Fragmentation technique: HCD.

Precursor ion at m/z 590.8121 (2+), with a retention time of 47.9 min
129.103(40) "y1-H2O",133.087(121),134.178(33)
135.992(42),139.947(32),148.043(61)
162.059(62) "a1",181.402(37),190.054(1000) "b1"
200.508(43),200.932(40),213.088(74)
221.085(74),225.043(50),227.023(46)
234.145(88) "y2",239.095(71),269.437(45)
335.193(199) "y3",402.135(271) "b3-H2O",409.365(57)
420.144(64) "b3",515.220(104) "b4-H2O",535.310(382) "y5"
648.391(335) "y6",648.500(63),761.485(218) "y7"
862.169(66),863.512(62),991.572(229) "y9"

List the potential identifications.
(ac)-M(ox)ETLLSLTSK
Assignment confidence: very high

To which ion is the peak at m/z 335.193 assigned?
m/z 335.193 corresponds to y3, i.e. the last 3 residues (TSK), charge 1+.

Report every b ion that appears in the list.
b1 and b3.